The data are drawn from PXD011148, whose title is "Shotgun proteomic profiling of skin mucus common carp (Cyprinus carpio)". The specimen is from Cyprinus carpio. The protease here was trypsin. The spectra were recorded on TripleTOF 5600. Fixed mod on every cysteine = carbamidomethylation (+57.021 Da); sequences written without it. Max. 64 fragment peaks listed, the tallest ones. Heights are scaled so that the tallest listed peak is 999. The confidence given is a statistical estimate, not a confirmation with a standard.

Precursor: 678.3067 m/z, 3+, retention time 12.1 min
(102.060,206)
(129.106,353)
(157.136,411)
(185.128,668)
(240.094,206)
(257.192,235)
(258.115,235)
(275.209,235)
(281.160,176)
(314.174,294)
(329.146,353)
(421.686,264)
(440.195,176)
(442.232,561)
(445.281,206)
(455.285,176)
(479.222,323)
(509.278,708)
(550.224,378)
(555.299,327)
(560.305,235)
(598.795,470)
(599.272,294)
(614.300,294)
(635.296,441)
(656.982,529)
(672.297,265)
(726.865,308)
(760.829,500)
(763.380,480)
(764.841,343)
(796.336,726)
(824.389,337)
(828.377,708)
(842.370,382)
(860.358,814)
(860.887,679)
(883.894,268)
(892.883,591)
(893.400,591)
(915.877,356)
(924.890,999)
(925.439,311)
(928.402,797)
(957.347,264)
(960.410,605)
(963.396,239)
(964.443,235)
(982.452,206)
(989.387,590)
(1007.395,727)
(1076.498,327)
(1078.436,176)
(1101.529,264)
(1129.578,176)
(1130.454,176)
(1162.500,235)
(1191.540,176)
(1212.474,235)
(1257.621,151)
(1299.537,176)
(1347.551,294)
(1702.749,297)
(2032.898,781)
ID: LAEQAERYDDM[+15.9949]ADSM[+15.9949]KK
Probability correct: 0.99
Mods: oxidation on M11 and oxidation on M15; Explained intensity: 43%; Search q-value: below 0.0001; Observed mass: 2031.898 Da; Order not shown by the fragments: E6-D9, M11-D13, S14-M15
Ions assigned: {"y15++": 924.890, "y14++": 860.358, "precursor": 2032.898, "y13++": 796.336, "y4": 509.278, "b2": 185.128, "y16++": 960.410, "y8-CH4SO": 893.400, "b4": 442.232, "y12++": 760.829, "a2": 157.136, "y7": 842.370, "RYDD internal": 550.224, "y15-H2O++": 915.877, "AEQ internal": 329.146, "b9": 1076.498, "b3": 314.174, "precursor-H2O+++": 672.297, "y7++": 421.686, "y2": 275.209, "y5-CH4SO": 560.305, "b10": 1191.540}